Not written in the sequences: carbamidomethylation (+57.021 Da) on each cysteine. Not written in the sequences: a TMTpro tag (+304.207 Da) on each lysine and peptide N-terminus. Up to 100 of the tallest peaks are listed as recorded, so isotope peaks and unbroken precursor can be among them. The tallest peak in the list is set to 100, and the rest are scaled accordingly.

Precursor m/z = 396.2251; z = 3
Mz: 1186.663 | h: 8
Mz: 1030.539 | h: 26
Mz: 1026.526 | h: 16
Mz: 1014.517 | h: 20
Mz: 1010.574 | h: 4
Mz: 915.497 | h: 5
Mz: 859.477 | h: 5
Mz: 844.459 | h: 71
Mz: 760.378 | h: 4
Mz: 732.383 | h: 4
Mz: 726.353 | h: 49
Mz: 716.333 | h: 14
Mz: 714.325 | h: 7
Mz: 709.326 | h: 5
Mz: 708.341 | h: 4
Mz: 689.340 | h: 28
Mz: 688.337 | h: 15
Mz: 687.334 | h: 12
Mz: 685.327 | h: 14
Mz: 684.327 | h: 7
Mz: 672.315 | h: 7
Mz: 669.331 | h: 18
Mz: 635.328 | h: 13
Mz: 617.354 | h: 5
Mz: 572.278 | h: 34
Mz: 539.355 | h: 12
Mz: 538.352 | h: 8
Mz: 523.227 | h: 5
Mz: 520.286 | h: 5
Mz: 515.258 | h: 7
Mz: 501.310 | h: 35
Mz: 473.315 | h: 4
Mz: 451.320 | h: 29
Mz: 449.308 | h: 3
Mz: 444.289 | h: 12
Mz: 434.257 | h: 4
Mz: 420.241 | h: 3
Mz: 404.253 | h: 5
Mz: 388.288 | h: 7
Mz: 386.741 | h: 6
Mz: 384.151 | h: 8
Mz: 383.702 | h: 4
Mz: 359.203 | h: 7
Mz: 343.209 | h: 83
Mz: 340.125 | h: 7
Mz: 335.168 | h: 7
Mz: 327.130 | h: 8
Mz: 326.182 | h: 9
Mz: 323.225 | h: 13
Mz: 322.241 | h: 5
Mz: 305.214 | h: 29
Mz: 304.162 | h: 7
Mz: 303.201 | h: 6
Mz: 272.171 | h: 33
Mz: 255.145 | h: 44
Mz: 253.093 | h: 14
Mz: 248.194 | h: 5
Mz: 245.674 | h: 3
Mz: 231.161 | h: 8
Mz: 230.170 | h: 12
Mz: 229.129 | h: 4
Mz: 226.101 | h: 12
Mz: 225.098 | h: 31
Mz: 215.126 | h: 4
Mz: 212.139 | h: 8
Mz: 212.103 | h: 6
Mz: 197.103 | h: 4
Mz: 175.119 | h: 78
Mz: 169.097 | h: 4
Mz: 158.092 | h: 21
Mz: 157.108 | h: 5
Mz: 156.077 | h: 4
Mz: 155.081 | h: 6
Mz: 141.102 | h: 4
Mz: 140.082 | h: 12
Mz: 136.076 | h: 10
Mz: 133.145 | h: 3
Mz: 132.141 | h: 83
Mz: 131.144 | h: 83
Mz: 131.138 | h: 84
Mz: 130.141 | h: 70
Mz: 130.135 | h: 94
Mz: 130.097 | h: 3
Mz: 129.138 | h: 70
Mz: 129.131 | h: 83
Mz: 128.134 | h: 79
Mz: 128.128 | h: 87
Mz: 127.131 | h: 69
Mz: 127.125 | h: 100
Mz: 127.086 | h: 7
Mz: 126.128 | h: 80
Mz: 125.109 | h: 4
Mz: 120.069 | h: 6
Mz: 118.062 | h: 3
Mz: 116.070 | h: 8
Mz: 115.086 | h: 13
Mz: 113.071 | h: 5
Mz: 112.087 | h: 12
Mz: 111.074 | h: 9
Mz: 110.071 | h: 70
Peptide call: RGPGGDAPR [0.99]
Elemental formula: C43[13C]7H84N16[15N]2O15 | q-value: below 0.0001 | Taxon: Mus musculus | Neutral mass: 1185.653 Da | Residues the ladder does not order: G5-D6
Fragment annotation:
127.125  tag reporter
130.135  tag reporter
128.128  tag reporter
131.138  tag reporter
132.141  tag reporter
129.131  tag reporter
343.209  y3
131.144  tag reporter
126.128  tag reporter
128.134  tag reporter
175.119  y1
844.459  b6
130.141  tag reporter
129.138  tag reporter
127.131  tag reporter
726.353  y8
255.145  y2-NH3
501.310  b2-NH3
572.278  y6
272.171  y2
305.214  tag ion
158.092  y1-NH3
669.331  y7
112.087  Imm-R-NH3
326.182  y3-NH3
1186.663  prec
231.161  b1++
327.130  int. PGGD
335.168  y7++
127.086  int. GP-CO
515.258  y5
155.081  int. GP
212.103  int. GPG
915.497  b7
157.108  y1-H2O
709.326  y8-NH3
708.341  y8-H2O
141.102  int. AP-CO
169.097  int. AP
133.145  tag reporter

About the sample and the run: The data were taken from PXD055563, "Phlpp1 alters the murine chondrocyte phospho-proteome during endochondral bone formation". The sample under study is from Mus musculus. The sample: material: chondrocytes; extract: total protein (unenriched); fraction: 05. The enzyme used for digestion was trypsin. Measurements were performed with Orbitrap Fusion Lumos as the instrument.